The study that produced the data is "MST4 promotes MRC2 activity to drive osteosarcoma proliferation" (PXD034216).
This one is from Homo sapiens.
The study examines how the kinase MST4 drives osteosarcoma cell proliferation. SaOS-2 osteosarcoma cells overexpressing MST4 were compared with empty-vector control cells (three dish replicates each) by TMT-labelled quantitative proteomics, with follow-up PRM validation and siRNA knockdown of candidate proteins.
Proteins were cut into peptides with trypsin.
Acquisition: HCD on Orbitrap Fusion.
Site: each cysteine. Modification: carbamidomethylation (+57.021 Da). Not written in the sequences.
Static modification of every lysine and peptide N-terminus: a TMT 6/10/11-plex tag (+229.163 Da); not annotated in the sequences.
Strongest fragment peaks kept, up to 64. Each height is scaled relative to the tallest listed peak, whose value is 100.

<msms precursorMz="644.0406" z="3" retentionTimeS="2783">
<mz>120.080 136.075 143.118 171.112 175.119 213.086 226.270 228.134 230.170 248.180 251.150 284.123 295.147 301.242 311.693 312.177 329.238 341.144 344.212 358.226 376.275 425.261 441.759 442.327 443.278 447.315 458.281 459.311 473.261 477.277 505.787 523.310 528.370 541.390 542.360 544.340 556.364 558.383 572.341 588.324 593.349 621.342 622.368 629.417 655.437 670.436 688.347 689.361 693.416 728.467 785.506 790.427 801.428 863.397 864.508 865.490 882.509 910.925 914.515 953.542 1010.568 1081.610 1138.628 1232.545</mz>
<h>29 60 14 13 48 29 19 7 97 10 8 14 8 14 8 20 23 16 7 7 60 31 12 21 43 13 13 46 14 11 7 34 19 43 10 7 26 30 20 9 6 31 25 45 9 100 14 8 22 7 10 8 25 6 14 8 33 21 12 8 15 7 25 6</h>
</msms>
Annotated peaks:
228.13  internal-AGV
230.17  cleaved tag
284.12  internal-PDA
301.24  a_1+
311.69  y_3++
329.24  b_1+
341.14  internal-PDAG
376.28  y_1+
425.26  y_6++
442.33  b_2+
459.31  y_2-CH4SO+
523.31  y_2+
541.39  b_3+
558.38  y_3-CH4SO+
629.42  y_4-CH4SO+
670.44  b_4+
693.42  y_4+
785.51  y_6-CH4SO+
864.51  b_6-H2O+
882.51  b_6+
953.54  b_7+
1010.57  b_8+
1081.61  b_9+
1138.63  b_10+
Best match: VLVEPDAGAGVAVM[+15.9949]K, 0.99
Chemical formula: C80[13C]8H150N18[15N]2O25S
Calculated mass: 1929.1011 Da
Mass error: -0.6 ppm
Backbone bonds with an ion: 13 of 14
Species: Homo sapiens